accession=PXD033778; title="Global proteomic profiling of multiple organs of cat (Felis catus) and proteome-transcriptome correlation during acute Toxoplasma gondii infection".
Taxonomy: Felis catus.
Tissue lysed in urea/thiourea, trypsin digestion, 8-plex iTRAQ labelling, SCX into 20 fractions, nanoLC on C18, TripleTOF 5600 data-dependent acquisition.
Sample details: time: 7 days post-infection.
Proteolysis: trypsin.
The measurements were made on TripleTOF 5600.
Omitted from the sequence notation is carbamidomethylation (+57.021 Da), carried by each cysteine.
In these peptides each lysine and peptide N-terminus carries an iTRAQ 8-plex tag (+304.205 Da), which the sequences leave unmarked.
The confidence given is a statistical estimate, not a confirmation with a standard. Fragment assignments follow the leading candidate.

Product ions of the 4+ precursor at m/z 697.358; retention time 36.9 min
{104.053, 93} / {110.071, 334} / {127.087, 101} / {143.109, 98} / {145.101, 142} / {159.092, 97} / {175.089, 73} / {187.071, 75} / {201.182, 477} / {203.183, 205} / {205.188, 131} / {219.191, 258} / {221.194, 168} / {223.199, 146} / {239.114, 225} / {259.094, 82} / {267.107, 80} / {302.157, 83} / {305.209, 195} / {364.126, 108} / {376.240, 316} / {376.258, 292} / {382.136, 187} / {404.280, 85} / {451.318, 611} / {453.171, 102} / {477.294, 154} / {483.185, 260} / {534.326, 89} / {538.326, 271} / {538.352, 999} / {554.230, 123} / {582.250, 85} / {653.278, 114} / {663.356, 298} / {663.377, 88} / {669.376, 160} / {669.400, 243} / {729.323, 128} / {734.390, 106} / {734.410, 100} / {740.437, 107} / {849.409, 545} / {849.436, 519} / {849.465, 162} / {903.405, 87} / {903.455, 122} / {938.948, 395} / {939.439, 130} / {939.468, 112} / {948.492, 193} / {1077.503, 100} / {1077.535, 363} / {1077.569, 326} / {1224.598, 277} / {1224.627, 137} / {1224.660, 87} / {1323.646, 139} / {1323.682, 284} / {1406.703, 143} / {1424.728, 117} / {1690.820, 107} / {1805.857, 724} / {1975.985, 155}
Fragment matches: 451.318 = y(1) +K, 538.352 = y(2) +S, 669.400 = y(3) +M, 740.437 = y(4) +A, 477.294 = b(2) +AT, 534.326 = b(3) +G, 663.356 = b(4) +E, 734.390 = b(5) +A, 849.436 = b(6) +D, 948.492 = b(7) +V, 1077.535 = b(8) +E, 1224.598 = b(9) +F, 1323.682 = b(10) +V, 1424.728 = b(11) +T, 1690.820 = b(13) +HE, 1805.857 = b(14) +D, 938.948 = b(15)(2+) +A, 1975.985 = b(16) +V, 1406.703 = b(11)-18, 187.071 = int GE, 239.114 = int TH, 364.126 = int HED-18, 382.136 = int HED, 453.171 = int HEDA, 483.185 = int THED, 104.053 = immonium M, 110.071 = immonium H
Sequence: ATGEADVEFVTHEDAVAAMSK
Est. probability: 99%
PTMs: only the fixed ones
Formula: C106[13C]14H192N30[15N]2O41S
Calculated mass: 2785.4054 Da
Backbone bonds with an ion: 18 of 20
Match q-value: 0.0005
Source protein: RRM domain-containing protein (HNRNPH3, A0ABI7ZBL6)
Location: 233-253
Taxon: Felis catus